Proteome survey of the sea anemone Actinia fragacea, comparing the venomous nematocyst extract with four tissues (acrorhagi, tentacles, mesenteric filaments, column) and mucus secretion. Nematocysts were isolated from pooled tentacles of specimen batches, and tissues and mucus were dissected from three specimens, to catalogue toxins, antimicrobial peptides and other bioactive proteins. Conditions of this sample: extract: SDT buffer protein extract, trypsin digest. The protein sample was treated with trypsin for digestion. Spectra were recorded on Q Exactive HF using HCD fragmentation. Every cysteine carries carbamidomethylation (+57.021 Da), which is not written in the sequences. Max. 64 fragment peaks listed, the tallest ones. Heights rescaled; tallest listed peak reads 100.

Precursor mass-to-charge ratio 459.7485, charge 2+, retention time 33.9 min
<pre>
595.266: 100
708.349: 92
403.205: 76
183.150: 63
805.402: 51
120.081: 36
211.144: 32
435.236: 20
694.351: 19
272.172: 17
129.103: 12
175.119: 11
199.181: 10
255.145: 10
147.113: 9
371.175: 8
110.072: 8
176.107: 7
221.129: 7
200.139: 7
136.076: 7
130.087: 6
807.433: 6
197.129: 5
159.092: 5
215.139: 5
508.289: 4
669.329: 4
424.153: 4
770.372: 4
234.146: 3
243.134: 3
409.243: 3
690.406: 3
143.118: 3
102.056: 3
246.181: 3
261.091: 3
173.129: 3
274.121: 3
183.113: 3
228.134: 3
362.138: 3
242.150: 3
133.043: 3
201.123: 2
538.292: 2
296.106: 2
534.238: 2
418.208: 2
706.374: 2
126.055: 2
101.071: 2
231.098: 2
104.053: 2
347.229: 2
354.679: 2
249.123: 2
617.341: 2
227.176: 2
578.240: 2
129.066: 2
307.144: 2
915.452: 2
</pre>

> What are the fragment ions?
175.119	y1
272.172	y2
435.236	y3
595.266	y4
708.349	y5
354.679	y5(2+)
805.402	y6
403.205	y6(2+)
211.144	b2
255.145	y2-NH3
418.208	y3-NH3
578.240	y4-NH3
183.150	a2
274.121	int(LC)
371.175	int(PLC)
534.238	int(PLCY)
133.043	imm. C(cam)
136.076	imm. Y

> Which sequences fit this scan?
{"LPLCYPR": "secure"}

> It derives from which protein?
Uncharacterized protein LOC116296753 (LOC116296753, A0A6P8I7L9, Actinia tenebrosa), residues 120 to 126.

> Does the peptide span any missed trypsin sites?
No, none.

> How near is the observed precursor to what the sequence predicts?
m/z (calc) = 459.7469; error = +3.4 ppm.